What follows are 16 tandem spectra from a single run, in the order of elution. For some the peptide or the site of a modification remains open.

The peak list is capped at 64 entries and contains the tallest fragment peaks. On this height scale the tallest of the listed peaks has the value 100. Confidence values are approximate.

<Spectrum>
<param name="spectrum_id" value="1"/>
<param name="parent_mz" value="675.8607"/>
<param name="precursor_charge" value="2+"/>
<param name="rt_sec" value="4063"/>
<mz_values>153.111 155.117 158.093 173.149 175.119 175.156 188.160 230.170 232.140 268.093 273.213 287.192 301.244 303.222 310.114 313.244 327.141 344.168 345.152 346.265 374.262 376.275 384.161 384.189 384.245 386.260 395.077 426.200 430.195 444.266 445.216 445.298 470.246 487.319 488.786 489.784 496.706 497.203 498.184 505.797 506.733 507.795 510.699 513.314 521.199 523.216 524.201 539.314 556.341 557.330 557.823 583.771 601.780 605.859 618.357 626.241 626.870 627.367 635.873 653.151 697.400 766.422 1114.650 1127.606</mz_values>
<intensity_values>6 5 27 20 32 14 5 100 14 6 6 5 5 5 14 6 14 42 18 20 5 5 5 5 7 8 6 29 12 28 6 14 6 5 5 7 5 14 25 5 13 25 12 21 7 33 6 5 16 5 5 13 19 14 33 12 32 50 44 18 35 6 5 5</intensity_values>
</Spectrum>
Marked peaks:
175.119  y(1) +R
232.140  y(2) +G
513.314  y(5) +PAL
697.400  y(7) +PS
487.319  b(2) +(tmt)-TR
158.093  y(1)-17
766.422  y(8)-98
556.341  b(3)-98
303.222  a(1)
626.870  parent-98^2
230.170  whole tag
627.367  parent-98^2 M+1
Hits:
1) (tmt)-TRS(ph)PSPALGR (prob. 98%)

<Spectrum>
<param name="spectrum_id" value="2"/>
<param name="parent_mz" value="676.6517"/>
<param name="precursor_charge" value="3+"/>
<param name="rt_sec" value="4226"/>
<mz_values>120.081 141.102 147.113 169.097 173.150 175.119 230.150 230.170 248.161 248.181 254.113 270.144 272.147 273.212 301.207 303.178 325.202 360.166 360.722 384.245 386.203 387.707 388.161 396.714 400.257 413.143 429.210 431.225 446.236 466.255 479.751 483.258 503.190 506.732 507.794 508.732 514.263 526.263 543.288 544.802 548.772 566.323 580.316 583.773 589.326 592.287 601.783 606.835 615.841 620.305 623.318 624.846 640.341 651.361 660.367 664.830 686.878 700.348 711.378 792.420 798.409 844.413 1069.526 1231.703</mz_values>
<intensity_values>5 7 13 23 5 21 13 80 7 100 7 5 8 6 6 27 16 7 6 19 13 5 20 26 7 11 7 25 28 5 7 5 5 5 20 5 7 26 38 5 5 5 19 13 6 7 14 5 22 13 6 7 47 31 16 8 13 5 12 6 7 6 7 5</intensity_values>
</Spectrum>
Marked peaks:
175.119  y(1) +R
446.236  y(4) +PSS
543.288  y(5) +P
272.147  y(5)^2
640.341  y(6) +P
711.378  y(7) +A
798.409  y(8) +S
1069.526  y(11) +PSS
792.420  b(5)
396.714  b(5)^2
429.210  y(4)-17
526.263  y(5)-17
623.318  y(6)-17
660.367  b(4)-17
387.707  b(5)-18^2
431.225  b(6)-98^2
479.751  b(7)-98^2
120.081  imm. F
230.170  whole tag
Hits:
1) (tmt)-RGFSDS(ph)PSSSAPPPSSR (prob. 99%)

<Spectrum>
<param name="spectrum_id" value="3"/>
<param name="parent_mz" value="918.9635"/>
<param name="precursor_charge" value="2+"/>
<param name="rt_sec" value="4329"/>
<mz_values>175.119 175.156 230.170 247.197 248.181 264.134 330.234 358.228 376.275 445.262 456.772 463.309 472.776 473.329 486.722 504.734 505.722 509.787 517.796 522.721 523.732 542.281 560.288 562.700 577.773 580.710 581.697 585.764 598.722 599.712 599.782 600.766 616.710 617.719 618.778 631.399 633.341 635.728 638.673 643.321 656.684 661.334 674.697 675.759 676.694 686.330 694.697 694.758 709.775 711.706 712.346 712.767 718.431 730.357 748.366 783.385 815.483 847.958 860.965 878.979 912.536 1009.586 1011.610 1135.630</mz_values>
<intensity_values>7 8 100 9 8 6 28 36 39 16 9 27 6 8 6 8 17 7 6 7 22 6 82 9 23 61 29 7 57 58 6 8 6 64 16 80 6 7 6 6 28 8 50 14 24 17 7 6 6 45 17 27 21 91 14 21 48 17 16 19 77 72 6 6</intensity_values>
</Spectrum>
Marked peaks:
376.275  y(1) +K(tmt)
463.309  y(2) +S
631.399  y(4) +PA
718.431  y(5) +S
815.483  y(6) +P
912.536  y(7) +P
456.772  y(7)^2
1009.586  y(8) +P
358.228  b(1) +(tmt)-Q
445.262  b(2) +S
560.288  b(3) +D
661.334  b(4) +T
542.281  b(3)-18
643.321  b(4)-18
730.357  b(5)-98
330.234  a(1)
633.341  a(4)
230.170  whole tag
Hits:
1) (tmt)-QSDTS(ph)PPPSPASK(tmt) (prob. 95%)

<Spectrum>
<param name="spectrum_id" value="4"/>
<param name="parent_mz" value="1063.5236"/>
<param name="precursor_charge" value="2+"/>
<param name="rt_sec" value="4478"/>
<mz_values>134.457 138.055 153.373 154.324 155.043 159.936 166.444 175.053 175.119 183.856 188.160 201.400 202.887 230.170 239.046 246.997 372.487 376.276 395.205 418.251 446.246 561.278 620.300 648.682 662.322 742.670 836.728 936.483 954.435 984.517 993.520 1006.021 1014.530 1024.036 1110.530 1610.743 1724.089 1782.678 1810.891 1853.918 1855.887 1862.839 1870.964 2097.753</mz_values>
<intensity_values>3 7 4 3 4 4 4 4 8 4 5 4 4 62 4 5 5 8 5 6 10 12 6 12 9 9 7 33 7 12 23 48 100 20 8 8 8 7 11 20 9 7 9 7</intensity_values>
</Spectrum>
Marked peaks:
175.119  y(1) +R
395.205  y(3) +YG
446.246  b(2) +(tmt)-SE
662.322  b(4) +SE
954.435  b(6) +YE
1110.530  b(7) +R
561.278  y(5)-98
418.251  a(2)
1014.530  parent-98^2
230.170  whole tag
Hits:
1) (tmt)-SESEYERK(tmt)PS(ph)YGR (prob. 98%)

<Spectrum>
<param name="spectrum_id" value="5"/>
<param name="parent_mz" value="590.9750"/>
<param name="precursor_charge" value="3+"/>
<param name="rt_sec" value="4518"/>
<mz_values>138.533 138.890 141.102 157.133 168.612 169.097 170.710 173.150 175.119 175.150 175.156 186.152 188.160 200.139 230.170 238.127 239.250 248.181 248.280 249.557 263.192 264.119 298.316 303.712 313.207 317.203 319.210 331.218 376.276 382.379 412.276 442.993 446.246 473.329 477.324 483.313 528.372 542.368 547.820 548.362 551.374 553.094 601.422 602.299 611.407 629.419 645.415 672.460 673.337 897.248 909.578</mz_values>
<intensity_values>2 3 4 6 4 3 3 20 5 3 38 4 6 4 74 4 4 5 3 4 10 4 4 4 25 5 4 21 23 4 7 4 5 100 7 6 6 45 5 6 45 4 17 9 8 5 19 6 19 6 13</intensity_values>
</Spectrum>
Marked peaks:
376.276  y(1) +K(tmt)
477.324  y(2) +T
548.362  y(3) +A
645.415  y(4) +P
331.218  b(1) +(tmt)-T
446.246  b(2) +D
602.299  b(4)-98
673.337  b(5)-98
230.170  whole tag
Hits:
1) (tmt)-TDSS(ph)AAAAAAPATK(tmt) (prob. 50%)
2) (tmt)-TDS(ph)SAAAAAAPATK(tmt) (prob. 50%)
Too few site-determining ions to place the modification firmly.

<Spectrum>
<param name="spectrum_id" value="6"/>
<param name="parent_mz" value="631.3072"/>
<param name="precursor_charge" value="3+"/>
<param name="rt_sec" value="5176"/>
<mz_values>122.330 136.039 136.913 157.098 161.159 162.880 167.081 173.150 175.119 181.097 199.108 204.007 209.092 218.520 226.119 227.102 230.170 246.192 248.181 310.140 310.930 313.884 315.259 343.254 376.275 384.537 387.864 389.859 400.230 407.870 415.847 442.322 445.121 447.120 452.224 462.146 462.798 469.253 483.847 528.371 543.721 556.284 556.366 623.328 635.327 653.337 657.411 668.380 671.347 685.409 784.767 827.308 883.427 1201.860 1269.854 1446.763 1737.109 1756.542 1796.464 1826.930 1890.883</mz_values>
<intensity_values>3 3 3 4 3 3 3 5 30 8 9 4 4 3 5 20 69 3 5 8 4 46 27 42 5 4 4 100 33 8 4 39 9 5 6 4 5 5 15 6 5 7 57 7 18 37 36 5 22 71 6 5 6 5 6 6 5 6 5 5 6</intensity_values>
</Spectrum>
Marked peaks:
175.119  y(1) +R
400.230  y(3) +PQ
343.254  b(1) +(tmt)-L
442.322  b(2) +V
556.366  b(3) +N
685.409  b(4) +E
469.253  y(4)-98
556.284  y(5)-98
653.337  y(6)-98
883.427  y(8)-98
668.380  b(4)-17
315.259  a(1)
528.371  a(3)
657.411  a(4)
199.108  int. EP-28
209.092  int. EP-18
226.119  int. PQ
227.102  int. EP
230.170  whole tag
Hits:
1) (tmt)-LVNEPETEPSS(ph)PQR (prob. 65%)
2) (tmt)-LVNEPET(ph)EPSSPQR (prob. 25%)
3) (tmt)-LVNEPETEPS(ph)SPQR (prob. 5%)
Too few site-determining ions to place the modification firmly.

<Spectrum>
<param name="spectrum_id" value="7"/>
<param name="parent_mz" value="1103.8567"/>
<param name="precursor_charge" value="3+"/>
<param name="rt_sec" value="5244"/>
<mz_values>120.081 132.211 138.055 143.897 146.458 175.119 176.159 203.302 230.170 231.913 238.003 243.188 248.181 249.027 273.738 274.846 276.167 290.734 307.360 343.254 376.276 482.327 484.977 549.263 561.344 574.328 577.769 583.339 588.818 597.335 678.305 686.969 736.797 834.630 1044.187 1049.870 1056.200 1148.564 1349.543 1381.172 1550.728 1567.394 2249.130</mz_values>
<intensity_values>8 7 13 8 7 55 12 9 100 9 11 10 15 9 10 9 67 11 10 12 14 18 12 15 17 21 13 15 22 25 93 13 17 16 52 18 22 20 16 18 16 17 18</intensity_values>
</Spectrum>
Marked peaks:
175.119  y(1) +R
276.167  y(2) +T
549.263  y(5) +SGE
678.305  y(6) +E
343.254  b(1) +(tmt)-I
482.327  b(2)-17
597.335  b(9)-98^2
120.081  imm. F
230.170  whole tag
Hits:
1) (tmt)-IRPAGS(ph)REDM(ox)TFGAEESK(tmt)DESGETR (prob. 85%)
2) something unlisted (prob. 15%)

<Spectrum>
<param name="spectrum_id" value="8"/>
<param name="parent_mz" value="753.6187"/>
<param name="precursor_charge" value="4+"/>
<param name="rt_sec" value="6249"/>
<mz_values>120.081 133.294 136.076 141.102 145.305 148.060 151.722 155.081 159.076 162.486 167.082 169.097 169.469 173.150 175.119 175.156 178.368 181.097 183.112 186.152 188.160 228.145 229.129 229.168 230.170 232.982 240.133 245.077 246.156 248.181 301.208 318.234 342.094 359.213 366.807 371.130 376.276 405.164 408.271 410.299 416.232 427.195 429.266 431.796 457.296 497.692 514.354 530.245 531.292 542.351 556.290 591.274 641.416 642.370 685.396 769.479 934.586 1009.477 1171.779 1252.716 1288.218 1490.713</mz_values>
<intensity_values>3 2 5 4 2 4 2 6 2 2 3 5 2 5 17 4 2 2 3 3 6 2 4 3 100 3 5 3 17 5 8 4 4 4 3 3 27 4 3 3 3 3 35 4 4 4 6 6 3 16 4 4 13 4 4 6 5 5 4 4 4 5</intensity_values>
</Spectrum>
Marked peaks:
175.119  y(1) +R
246.156  y(2) +A
181.097  y(3)^2 +D
531.292  y(5) +GL
1009.477  y(10)
359.213  b(1) +(tmt)-E
416.232  b(2) +G
1490.713  b(13)
228.145  y(2)-18
229.129  y(2)-17
556.290  b(4)-98
136.076  imm. Y
230.170  whole tag
Hits:
1) (tmt)-EGAS(ph)PSRPASALGASSPGISGNGYGLDAR (prob. 60%)
2) (tmt)-EGASPSRPASALGASS(ph)PGISGNGYGLDAR (prob. 15%)
3) (tmt)-EGASPSRPAS(ph)ALGASSPGISGNGYGLDAR (prob. 5%)
4) something unlisted (prob. 20%)
Too few site-determining ions to place the modification firmly.

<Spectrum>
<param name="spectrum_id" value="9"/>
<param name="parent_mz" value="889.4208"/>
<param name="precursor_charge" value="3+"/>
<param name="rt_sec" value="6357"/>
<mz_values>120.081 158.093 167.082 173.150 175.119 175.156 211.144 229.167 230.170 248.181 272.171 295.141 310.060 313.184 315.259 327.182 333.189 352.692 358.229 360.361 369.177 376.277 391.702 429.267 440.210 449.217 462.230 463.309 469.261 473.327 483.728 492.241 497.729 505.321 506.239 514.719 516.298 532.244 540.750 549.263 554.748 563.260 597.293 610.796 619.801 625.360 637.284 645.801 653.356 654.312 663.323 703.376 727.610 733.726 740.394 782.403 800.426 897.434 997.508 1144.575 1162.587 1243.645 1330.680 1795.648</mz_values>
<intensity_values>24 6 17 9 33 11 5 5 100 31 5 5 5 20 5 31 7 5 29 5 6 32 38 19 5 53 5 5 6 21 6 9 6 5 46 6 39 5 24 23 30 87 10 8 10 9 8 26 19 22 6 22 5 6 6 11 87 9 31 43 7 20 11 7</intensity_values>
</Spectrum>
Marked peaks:
175.119  y(1) +R
333.189  y(3) +AS
703.376  y(7)
800.426  y(8) +P
358.229  b(1) +(tmt)-Q
429.267  b(2) +A
516.298  b(3) +S
653.356  b(4) +H
327.182  b(4)^2
782.403  b(5) +E
391.702  b(5)^2
897.434  b(6) +D
449.217  b(6)^2
506.239  b(7)^2 +N
563.260  b(8)^2 +N
619.801  b(9)^2 +L
663.323  b(10)^2 +S
158.093  y(1)-17
997.508  y(11)-98
1144.575  y(12)-98
1243.645  y(13)-98
1330.680  y(14)-98
440.210  b(6)-18^2
497.729  b(7)-17^2
554.748  b(8)-17^2
610.796  b(9)-18^2
654.312  b(10)-18^2
625.360  a(4)
369.177  int. PPSS
120.081  imm. F
230.170  whole tag
Hits:
1) (tmt)-QASHEDNNLSVFGAS(ph)PPSSVASR (prob. 99%)

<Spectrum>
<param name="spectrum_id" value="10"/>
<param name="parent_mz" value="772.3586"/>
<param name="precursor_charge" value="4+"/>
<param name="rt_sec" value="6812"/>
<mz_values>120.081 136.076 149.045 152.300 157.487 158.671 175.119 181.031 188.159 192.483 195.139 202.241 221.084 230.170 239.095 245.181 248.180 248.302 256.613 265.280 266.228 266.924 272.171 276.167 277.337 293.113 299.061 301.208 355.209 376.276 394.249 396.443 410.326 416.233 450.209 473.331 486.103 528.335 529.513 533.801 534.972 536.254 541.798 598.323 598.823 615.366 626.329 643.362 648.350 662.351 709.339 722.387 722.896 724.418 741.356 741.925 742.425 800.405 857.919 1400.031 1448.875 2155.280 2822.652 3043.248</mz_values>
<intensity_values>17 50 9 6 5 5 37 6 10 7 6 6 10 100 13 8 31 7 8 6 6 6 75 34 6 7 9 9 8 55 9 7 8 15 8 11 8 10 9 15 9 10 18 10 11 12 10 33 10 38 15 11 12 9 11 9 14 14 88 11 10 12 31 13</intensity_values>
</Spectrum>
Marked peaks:
175.119  y(1) +R
272.171  y(2) +P
709.339  b(4)
533.801  b(5)^2 +K(tmt)
598.323  b(6)^2 +E
662.351  b(7)^2 +Q
800.405  b(9)^2 +FE
857.919  b(10)^2 +D
355.209  y(3)-98
626.329  y(6)-98
741.356  y(7)-98
615.366  int. K(tmt)EQ
120.081  imm. F
136.076  imm. Y
230.170  whole tag
598.823  b(6)^2 M+1
Hits:
1) (tmt)-SNYDK(tmt)EQFEDLYEQDGDVT(ph)PR (prob. 98%)

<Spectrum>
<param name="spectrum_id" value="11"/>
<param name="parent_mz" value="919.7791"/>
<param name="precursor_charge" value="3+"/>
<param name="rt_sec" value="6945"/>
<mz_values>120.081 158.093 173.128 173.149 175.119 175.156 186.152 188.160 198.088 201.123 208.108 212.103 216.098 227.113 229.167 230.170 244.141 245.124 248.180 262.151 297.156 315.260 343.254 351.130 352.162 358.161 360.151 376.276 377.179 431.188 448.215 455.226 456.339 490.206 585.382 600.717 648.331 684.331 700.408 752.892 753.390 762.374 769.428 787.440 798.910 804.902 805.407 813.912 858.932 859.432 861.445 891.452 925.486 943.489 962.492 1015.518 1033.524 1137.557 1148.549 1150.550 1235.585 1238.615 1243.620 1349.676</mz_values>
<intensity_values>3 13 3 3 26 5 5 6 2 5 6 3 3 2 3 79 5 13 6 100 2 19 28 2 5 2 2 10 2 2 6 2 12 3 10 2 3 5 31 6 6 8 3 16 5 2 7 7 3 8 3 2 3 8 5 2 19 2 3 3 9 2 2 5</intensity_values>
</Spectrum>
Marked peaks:
175.119  y(1) +R
262.151  y(2) +S
377.179  y(3) +D
448.215  y(4) +A
648.331  y(6) +TV
762.374  y(7) +N
861.445  y(8) +V
962.492  y(9) +T
1033.524  y(10) +A
1148.549  y(11) +D
1235.585  y(12) +S
752.892  y(14)^2 +RL
858.932  y(16)^2 +PD
343.254  b(1) +(tmt)-L
456.339  b(2) +L
585.382  b(3) +E
700.408  b(4) +D
787.440  b(5) +S
158.093  y(1)-17
244.141  y(2)-18
245.124  y(2)-17
360.151  y(3)-17
431.188  y(4)-17
216.098  y(4)-17^2
1015.518  y(10)-18
769.428  b(5)-18
943.489  b(7)-98
813.912  b(13)-98^2
315.260  a(1)
173.128  int. LS-28
201.123  int. LS
358.161  int. LED
684.331  int. PDRLSD
230.170  whole tag
753.390  y(14)^2 M+1
Hits:
1) (tmt)-LLEDSSS(ph)PDRLSDATVNTVADSR (prob. 80%)
2) (tmt)-LLEDSS(ph)SPDRLSDATVNTVADSR (prob. 20%)
Too few site-determining ions to place the modification firmly.

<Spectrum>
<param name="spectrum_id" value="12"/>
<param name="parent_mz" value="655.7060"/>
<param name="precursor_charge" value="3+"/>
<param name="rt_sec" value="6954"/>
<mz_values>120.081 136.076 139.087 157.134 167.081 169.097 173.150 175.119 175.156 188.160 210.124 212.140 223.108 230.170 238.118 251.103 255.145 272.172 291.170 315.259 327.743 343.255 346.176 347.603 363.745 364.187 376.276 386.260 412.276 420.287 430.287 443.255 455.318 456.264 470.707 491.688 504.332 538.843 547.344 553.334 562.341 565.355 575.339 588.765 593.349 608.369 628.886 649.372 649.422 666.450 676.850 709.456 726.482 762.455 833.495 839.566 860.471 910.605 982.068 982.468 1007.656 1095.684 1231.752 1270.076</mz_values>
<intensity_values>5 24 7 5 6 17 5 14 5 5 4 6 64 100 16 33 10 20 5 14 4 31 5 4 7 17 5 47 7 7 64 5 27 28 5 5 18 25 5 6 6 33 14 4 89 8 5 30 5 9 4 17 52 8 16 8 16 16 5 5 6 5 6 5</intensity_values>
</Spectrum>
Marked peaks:
175.119  y(1) +R
272.172  y(2) +P
726.482  y(4) +PK(tmt)
363.745  y(4)^2
839.566  y(5) +L
420.287  y(5)^2
910.605  y(6) +A
1007.656  y(7) +P
504.332  y(7)^2
343.255  b(1) +(tmt)-L
430.287  b(2) +S
593.349  b(3) +Y
255.145  y(2)-17
709.456  y(4)-17
538.843  y(8)-98^2
412.276  b(2)-18
575.339  b(3)-18
860.471  b(6)-98
315.259  a(1)
565.355  a(3)
169.097  int. PA
223.108  int. SY-28
251.103  int. SY
455.318  int. PK(tmt)
136.076  imm. Y
230.170  whole tag
Hits:
1) (tmt)-LSYPTS(ph)PALPK(tmt)PR (prob. 98%)

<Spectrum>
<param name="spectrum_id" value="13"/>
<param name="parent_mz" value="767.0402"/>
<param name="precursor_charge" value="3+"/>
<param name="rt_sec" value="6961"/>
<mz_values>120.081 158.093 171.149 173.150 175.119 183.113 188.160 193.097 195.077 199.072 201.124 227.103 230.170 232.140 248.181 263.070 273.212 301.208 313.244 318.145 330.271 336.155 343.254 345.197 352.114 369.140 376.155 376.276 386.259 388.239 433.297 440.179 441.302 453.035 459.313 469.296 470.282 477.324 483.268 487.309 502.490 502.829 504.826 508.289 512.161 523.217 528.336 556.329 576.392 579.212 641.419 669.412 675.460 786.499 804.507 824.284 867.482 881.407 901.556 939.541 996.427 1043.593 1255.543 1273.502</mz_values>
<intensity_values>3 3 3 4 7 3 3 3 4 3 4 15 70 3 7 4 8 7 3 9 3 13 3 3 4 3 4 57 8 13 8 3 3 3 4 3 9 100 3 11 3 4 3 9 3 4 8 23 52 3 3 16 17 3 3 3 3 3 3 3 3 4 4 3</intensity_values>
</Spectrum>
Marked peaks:
175.119  y(1) +R
232.140  y(2) +G
508.289  y(4) +LY
881.407  y(7) +EED
996.427  y(8) +D
1255.543  y(11) +STA
301.208  b(1) +(tmt)-A
388.239  b(2) +S
556.329  b(4) +PA
669.412  b(5) +L
158.093  y(1)-17
867.482  b(7)-64
273.212  a(1)
528.336  a(4)
641.419  a(5)
230.170  whole tag
Hits:
1) (tmt)-ASPALM(ox)DLSTADEEDLYGR (prob. 99%)

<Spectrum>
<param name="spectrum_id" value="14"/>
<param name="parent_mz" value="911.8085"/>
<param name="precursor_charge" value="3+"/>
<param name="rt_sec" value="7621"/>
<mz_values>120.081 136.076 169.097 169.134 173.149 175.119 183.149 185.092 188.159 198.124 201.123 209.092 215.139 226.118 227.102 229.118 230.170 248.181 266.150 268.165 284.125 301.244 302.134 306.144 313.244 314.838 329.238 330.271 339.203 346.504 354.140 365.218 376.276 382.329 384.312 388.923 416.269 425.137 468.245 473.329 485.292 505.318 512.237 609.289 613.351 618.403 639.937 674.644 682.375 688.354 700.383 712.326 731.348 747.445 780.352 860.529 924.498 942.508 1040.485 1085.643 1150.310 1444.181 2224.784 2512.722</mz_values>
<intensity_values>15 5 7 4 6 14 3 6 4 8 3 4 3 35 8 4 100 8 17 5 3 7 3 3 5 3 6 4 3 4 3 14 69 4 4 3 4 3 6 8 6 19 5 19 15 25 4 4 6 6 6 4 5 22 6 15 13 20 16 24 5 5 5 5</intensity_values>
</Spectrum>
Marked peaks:
376.276  y(1) +K(tmt)
505.318  y(2) +E
618.403  y(3) +L
747.445  y(4) +E
860.529  y(5) +I
1085.643  y(7) +PQ
329.238  b(1) +(tmt)-V
416.269  b(2) +S
1040.485  b(7)
365.218  y(4)-18^2
485.292  b(3)-98
613.351  b(4)-98
700.383  b(5)-98
780.352  b(5)-18
942.508  b(7)-98
301.244  a(1)
169.097  int. PA
198.124  int. PQ-28
201.123  int. SI
209.092  int. EP-18
226.118  int. PQ
227.102  int. EP
229.118  int. VE
266.150  int. PPA
268.165  int. PAV
339.203  int. PQI
468.245  int. PQIE
512.237  int. PAVED
609.289  int. PPAVED
230.170  whole tag
Hits:
1) (tmt)-VSS(ph)QSIEPPAVEDPQIELEK(tmt) (prob. 90%)

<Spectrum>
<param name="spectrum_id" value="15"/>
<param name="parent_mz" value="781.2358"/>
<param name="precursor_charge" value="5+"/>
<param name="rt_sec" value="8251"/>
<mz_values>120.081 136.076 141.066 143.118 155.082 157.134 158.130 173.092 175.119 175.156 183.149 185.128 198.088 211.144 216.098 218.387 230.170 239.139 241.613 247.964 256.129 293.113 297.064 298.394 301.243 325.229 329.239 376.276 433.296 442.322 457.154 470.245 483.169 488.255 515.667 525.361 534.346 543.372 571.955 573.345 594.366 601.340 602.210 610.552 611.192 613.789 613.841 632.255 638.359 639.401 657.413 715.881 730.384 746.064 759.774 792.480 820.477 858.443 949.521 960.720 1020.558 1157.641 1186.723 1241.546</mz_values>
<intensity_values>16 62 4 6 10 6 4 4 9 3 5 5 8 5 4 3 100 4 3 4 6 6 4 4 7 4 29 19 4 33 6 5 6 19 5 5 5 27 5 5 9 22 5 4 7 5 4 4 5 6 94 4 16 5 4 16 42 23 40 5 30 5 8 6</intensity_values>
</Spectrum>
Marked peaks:
376.276  y(1) +K(tmt)
433.296  y(2) +G
534.346  y(3) +T
329.239  b(1) +(tmt)-V
442.322  b(2) +L
543.372  b(3) +T
657.413  b(4) +N
820.477  b(5) +Y
949.521  b(6) +E
1020.558  b(7) +A
1186.723  y(7)-98
525.361  b(3)-18
639.401  b(4)-18
301.243  a(1)
792.480  a(5)
155.082  int. PG
157.134  int. AI-28
183.149  int. LP-28
185.128  int. AI
198.088  int. TN-18
211.144  int. LP
216.098  int. TN
256.129  int. PGT
293.113  int. YE
136.076  imm. Y
230.170  whole tag
Hits:
1) (tmt)-VLTNYEAIASGLPGTSSQIEK(tmt)PK(tmt)S(ph)ETGK(tmt) (prob. 55%)
2) (tmt)-VLTNYEAIAS(ph)GLPGTSSQIEK(tmt)PK(tmt)SETGK(tmt) (prob. 10%)
3) (tmt)-VLTNYEAIASGLPGTS(ph)SQIEK(tmt)PK(tmt)SETGK(tmt) (prob. 10%)
4) (tmt)-VLTNYEAIASGLPGTSS(ph)QIEK(tmt)PK(tmt)SETGK(tmt) (prob. 5%)
5) something unlisted (prob. 20%)
Too few site-determining ions to place the modification firmly.

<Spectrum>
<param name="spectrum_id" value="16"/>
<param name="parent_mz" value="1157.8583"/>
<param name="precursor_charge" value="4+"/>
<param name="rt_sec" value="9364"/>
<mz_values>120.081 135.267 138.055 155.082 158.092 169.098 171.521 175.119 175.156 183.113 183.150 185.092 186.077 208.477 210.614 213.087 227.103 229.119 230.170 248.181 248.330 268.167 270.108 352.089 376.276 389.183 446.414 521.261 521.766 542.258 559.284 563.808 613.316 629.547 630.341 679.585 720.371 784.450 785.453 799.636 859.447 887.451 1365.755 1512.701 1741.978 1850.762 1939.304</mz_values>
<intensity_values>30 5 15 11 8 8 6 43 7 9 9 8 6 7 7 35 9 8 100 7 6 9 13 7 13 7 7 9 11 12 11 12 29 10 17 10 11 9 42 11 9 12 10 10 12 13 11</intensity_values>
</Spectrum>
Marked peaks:
175.119  y(1) +R
559.284  y(5)
785.453  y(7) +LL
630.341  b(3) +(tmt)-RED
887.451  b(5) +QE
521.261  b(7)^2 +PG
158.092  y(1)-17
542.258  y(5)-17
613.316  b(3)-17
859.447  a(5)
268.167  int. PGL
230.170  whole tag
521.766  b(7)^2 M+1
Hits:
1) (tmt)-REDQEPGLQT(ph)PDLILSEVEDEK(tmt)PK(tmt)DVDLLPASER (prob. 50%)
2) (tmt)-REDQEPGLQTPDLILS(ph)EVEDEK(tmt)PK(tmt)DVDLLPASER (prob. 10%)
3) something unlisted (prob. 40%)
Too few site-determining ions to place the modification firmly.

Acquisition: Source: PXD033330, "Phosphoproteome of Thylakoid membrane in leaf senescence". Species of origin: Arabidopsis thaliana. The study asks how the thylakoid kinase STN7 affects leaf senescence in Arabidopsis. Thylakoid membrane proteomes and phosphoproteomes from wild type and stn7 mutant leaves across senescence were compared using 6-plex TMT labelling, with all conditions mixed in each run. Sample conditions: material: leaf thylakoid membrane; extract: phosphopeptides (Fe3+-NTA IMAC enrichment); fraction: 03. Cleaved with trypsin. Instrument of acquisition: Q Exactive.